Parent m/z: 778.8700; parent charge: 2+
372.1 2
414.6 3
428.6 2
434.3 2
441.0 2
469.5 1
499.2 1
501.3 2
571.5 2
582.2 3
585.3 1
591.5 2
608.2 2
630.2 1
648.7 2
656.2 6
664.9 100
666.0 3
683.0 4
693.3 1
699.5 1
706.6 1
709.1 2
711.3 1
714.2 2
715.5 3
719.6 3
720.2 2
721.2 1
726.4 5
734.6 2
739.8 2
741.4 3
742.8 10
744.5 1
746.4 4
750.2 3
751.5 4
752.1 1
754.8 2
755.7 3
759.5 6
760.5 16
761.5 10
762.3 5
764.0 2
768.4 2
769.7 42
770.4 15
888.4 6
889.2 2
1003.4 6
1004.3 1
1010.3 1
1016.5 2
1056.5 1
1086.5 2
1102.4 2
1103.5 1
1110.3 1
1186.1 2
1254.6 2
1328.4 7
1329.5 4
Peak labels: 759.5 (y6) | 888.4 (y7 +E) | 1003.4 (y8 +D) | 1102.4 (y9 +V) | 1328.4 (y11 +PE) | 664.9 (y11++) | 741.4 (y6-H2O) | 769.7 (precursor-H2O++) | 889.2 (y7 isotope) | 1004.3 (y8 isotope) | 1103.5 (y9 isotope) | 1329.5 (y11 isotope)
Assignment: EVPEVDEEEEKPK [very strong, 99%]
Modified residues: none
Formula: C66H105N15O28
Explained intensity: 53%
Cleavages seen: 5 of 12
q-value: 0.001
Source protein: Elongation factor 1-gamma (KP509_09G069500, A0A8T2U3M3)
Residues: 256-268
Taxon: Ceratopteris richardii
Measured neutral mass: 1555.725 Da
Order taken from the database: E1-V2, P3-E4, E8-K13

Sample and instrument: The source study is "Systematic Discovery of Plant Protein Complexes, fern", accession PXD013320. Sample organism: Ceratopteris richardii. Sample conditions: run type: fraction series; material: frond extract; extract: native extract, size exclusion chromatography. Protein cleavage by trypsin. The data come from Orbitrap Fusion. Low-resolution MS/MS; allow 0.5 m/z on fragment masses.